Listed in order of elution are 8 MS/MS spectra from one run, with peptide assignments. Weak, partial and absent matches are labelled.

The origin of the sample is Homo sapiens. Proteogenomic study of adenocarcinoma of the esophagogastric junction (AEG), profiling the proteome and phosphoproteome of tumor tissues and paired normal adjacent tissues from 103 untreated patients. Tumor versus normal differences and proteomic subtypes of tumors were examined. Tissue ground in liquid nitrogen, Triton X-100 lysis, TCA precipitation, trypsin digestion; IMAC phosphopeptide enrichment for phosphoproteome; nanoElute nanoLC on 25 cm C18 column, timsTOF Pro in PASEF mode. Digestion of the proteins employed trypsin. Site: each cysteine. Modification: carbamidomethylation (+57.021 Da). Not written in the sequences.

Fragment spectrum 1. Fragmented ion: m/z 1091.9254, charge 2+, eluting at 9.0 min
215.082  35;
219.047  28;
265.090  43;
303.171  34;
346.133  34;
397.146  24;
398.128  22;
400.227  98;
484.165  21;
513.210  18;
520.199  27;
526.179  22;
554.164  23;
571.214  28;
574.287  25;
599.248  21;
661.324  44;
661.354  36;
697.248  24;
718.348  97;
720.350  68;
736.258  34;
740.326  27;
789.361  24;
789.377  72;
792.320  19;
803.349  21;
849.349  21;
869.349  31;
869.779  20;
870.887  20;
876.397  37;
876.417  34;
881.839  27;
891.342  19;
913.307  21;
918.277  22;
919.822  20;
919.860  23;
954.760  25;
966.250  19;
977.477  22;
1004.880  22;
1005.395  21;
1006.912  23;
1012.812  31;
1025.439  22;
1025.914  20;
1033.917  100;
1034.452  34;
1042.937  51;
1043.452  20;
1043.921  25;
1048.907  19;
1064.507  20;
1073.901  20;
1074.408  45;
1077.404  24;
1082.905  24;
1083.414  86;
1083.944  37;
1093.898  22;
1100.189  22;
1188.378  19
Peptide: SSGNSSSS[Phospho]GSGSGSTSAGSSSPGAR, 0.25; else SSGNSSSSGS[Phospho]GSGSTSAGSSSPGAR, 0.20; else SSGNSSS[Phospho]SGSGSGSTSAGSSSPGAR, 0.20; else SSGNSSSSGSGS[Phospho]GSTSAGSSSPGAR, 0.15
Peak identities for the leading candidate: 303.171 y3, 346.133 b4, 400.227 y4, 520.199 b6, 574.287 y6, 661.324 y7, 718.348 y8, 789.377 y9, 876.417 y10, 918.277 b10, 977.477 y11, 1004.880 y23 2+, 1042.937 p-H3PO4 2+, 1064.507 y12, 1082.905 p-H2O 2+, 1083.414 p-NH3 2+, 1188.378 b14-H2O

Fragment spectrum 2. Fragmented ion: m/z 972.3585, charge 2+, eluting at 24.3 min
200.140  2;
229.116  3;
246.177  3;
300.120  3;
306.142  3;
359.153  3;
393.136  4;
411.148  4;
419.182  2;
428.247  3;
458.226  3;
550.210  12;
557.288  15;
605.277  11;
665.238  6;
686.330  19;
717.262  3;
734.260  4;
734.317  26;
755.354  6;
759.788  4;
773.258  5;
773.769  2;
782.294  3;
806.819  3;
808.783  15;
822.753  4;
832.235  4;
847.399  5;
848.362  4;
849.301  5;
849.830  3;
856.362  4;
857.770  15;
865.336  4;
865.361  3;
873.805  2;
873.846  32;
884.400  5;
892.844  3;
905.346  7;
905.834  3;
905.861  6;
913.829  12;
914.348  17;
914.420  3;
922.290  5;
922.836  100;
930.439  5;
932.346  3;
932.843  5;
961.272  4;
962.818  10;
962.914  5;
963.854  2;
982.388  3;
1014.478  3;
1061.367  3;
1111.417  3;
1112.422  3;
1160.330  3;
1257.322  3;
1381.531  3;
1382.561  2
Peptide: ES[Phospho]TESSNTT[Phospho]IEDEDVK, 0.20; else ESTES[Phospho]SNTT[Phospho]IEDEDVK, 0.15; else EST[Phospho]ESSNTT[Phospho]IEDEDVK, 0.10; else ESTESS[Phospho]NTT[Phospho]IEDEDVK, 0.10
Peak identities for the leading candidate: 246.177 y2, 300.120 b3-H3PO4, 605.277 y5, 717.262 b7-H3PO4, 734.317 y6, 847.399 y7, 930.439 y8-H3PO4, 963.854 p-NH3 2+, 1112.422 b10-H3PO4

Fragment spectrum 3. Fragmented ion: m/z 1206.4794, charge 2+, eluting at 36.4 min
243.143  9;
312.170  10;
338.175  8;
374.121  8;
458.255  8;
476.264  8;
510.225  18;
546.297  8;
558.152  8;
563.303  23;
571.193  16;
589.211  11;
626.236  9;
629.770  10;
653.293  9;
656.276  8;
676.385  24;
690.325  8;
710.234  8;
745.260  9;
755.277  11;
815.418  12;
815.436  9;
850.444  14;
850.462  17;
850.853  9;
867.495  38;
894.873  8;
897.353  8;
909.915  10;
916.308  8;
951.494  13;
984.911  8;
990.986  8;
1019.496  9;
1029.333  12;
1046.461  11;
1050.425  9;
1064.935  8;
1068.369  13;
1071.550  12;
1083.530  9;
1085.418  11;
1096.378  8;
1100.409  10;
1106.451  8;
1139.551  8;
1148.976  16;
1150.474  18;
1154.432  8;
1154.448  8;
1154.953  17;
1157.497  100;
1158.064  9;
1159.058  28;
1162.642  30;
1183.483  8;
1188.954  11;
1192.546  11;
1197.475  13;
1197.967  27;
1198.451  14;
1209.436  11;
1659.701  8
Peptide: NKS[Phospho]ESQCDEDGMTSSLSESLK, 0.60; else NKSES[Phospho]QCDEDGMTSSLSESLK, 0.30
Source protein: Hamartin (TSC1, Q92574)
Location: 1098-1118
Peak identities for the leading candidate: 243.143 b2, 312.170 b3-H3PO4, 458.255 y4-H2O, 476.264 y4, 563.303 y5, 676.385 y6, 850.444 y8, 916.308 b16-H2O 2+, 951.494 y9, 1029.333 b8, 1068.369 b19-NH3 2+, 1085.418 y19 2+, 1139.551 y11, 1157.497 p-H3PO4 2+, 1197.475 p-H2O 2+, 1197.967 p-NH3 2+

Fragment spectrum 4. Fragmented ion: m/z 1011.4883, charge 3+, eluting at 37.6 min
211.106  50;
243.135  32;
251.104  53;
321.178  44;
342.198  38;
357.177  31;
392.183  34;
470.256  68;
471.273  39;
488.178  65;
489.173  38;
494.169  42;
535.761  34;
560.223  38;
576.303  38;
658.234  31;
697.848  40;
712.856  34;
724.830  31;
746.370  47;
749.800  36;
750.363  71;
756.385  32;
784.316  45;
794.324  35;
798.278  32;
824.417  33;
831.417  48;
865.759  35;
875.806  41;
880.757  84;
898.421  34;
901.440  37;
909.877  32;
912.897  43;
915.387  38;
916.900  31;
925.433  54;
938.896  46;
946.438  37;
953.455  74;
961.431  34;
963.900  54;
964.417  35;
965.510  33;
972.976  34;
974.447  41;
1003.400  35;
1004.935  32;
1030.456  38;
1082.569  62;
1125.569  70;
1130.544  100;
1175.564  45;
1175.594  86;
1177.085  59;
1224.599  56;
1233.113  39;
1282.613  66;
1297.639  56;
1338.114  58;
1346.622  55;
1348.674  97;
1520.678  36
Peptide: IEVQDTSGGTTALRPSASTQALSSSVS[Phospho]SSK, 0.50; else IEVQDTSGGTTALRPSASTQALSSS[Phospho]VSSSK, 0.15; else IEVQDTSGGTTALRPSASTQALSSSVSSS[Phospho]K, 0.15; else IEVQDTSGGTTALRPSASTQALSSSVSS[Phospho]SK, 0.05
Source protein: DNA damage-binding protein 1 (DDB1, Q16531)
Location: 740-769
Peak identities for the leading candidate: 243.135 b2, 321.178 y3, 342.198 b3, 357.177 internal EVQ, 470.256 b4, 488.178 y4, 576.303 y6-H3PO4, 750.363 y8-H3PO4, 831.417 y17-H3PO4 2+, 961.431 y9, 1130.544 y23 2+, 1175.594 y25-H3PO4 2+, 1224.599 y25 2+, 1233.113 y26-H3PO4 2+

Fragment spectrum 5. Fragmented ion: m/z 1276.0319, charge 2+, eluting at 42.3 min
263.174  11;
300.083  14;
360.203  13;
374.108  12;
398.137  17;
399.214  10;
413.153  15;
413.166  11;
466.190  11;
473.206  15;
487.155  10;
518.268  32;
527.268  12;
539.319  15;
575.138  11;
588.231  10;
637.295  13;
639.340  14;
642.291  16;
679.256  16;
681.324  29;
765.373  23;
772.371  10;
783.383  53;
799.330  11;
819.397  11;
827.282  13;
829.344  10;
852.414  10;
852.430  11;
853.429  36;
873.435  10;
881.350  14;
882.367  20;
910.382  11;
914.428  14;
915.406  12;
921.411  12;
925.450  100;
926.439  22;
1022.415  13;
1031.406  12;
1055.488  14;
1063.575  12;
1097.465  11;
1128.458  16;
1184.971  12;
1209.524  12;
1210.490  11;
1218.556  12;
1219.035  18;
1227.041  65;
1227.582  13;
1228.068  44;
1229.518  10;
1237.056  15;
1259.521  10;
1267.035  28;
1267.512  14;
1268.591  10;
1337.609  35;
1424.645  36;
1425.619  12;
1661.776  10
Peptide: LKS[Phospho]VEDEMDSPGEEPFYTGQGR, 0.90
Theoretical neutral mass: 2550.0622 Da
Precursor error: -5.1 ppm
Bond coverage: 8 of 21
Source protein: Nuclear factor 1 A-type (NFIA, Q12857)
Location: 278-299
Order taken from the database: L1-V4, D6-D9, P11-E14, P15-F16, T18-G19, Q20-R22
Peak identities: 360.203 y3, 413.166 internal PGEE, 518.268 y5, 539.319 b5-H3PO4, 637.295 b5, 681.324 y6, 783.383 b7-H3PO4, 914.428 b8-H3PO4, 925.450 y8, 1022.415 y18 2+, 1210.490 y21-H2O 2+, 1227.041 p-H3PO4 2+, 1267.035 p-H2O 2+, 1267.512 p-NH3 2+, 1337.609 y12, 1424.645 y13

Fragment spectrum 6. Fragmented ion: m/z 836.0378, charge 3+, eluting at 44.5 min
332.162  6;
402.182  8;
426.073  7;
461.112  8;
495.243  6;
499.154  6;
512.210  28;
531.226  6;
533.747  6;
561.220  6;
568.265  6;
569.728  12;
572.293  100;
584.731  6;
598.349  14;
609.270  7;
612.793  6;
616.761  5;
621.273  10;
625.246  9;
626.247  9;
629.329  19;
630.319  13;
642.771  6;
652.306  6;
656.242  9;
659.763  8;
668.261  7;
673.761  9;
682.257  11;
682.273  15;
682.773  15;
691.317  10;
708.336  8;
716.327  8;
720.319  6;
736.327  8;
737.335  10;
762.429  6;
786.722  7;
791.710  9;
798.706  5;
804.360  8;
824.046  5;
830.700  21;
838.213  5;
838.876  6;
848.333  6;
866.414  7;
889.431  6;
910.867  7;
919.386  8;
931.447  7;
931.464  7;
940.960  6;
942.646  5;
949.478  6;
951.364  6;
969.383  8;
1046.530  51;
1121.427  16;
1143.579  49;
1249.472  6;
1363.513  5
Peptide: EPGYT[Phospho]PPGAGNQNPPGMYPVTGPK, 0.50; else EPGY[Phospho]TPPGAGNQNPPGMYPVTGPK, 0.40
Source protein: Lipoma-preferred partner (LPP, Q93052)
Location: 329-352
Peak identities for the leading candidate: 499.154 internal PGYT[Phospho], 572.293 y11 2+, 598.349 y6, 629.329 y12 2+, 931.447 y19-NH3 2+, 931.464 y9-H2O, 949.478 y9, 1046.530 y10, 1121.427 b11, 1143.579 y11, 1249.472 b12, 1363.513 b13

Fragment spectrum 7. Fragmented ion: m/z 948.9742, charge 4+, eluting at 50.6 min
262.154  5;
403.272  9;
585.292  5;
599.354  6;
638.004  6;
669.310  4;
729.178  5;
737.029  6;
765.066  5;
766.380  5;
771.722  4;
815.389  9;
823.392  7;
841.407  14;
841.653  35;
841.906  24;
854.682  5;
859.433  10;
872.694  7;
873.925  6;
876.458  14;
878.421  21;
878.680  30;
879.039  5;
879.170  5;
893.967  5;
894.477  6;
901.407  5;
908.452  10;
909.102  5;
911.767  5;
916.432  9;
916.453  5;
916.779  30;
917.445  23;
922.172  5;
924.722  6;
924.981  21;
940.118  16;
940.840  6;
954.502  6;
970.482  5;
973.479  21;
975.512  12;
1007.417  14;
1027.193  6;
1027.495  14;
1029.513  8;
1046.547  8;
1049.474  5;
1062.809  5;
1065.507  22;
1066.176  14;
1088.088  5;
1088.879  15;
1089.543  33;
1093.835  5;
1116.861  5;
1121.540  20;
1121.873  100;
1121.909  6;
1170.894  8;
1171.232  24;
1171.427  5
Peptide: LGIFPANYVAPCRPAASPAPPPSRPSS[Phospho]PVHVAFER, 0.40; else LGIFPANYVAPCRPAASPAPPPS[Phospho]RPSSPVHVAFER, 0.05; else LGIFPANYVAPCRPAAS[Phospho]PAPPPSRPSSPVHVAFER, 0.05; else LGIFPANYVAPCRPAASPAPPPSRPS[Phospho]SPVHVAFER, 0.05
Peak identities for the leading candidate: 599.354 b6, 823.392 y14 2+, 859.433 b8-NH3, 876.458 b8, 916.453 y25 3+, 940.118 y26 3+, 954.502 y8, 975.512 b9, 1027.495 y28 3+, 1046.547 b10, 1065.507 y29 3+, 1121.540 y31 3+

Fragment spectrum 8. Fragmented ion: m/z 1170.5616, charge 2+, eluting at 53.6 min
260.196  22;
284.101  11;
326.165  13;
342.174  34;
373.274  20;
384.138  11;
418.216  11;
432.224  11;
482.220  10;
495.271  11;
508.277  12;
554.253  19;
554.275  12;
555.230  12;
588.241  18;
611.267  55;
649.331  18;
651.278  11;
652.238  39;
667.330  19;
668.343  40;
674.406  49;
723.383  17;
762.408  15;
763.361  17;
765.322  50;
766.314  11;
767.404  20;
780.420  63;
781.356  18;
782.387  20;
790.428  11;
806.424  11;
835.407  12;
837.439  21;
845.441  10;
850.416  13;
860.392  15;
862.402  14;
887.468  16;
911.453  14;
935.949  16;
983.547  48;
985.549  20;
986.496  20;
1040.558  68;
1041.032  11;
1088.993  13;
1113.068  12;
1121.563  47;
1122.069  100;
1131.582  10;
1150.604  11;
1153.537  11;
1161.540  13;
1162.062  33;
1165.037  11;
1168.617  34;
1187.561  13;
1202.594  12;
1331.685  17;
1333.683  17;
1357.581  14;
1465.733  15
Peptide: GSKS[Phospho]PDLLMYQGPPDTAEIIK, 0.90; else GS[Phospho]KSPDLLMYQGPPDTAEIIK, 0.05
Theoretical neutral mass: 2339.1120 Da
Precursor error: -1.4 ppm
Bond coverage: 9 of 20
Source protein: Alpha-ketoglutarate dehydrogenase component 4 (KGD4, P82909)
Location: 58-78
Order taken from the database: G1-D6, L8-M9, P13-D15, T16-E18, I20-K21
Peak identities for the leading candidate: 260.196 y2, 342.174 b4-H3PO4, 373.274 y3, 482.220 internal PPDTA, 554.253 b6-H3PO4, 611.267 internal PPDTAE, 652.238 b6, 667.330 b7-H3PO4, 674.406 y6, 765.322 b7, 780.420 b8-H3PO4, 835.407 b16-H3PO4 2+, 860.392 b8-H2O, 911.453 b9-H3PO4, 983.547 y9, 1040.558 y10, 1088.993 b20-NH3 2+, 1121.563 p-H3PO4 2+, 1122.069 p-H3PO4 2+ isotope, 1150.604 y11-H2O, 1161.540 p-H2O 2+, 1162.062 p-NH3 2+, 1168.617 y11, 1202.594 b11-H3PO4, 1331.685 y12, 1357.581 b12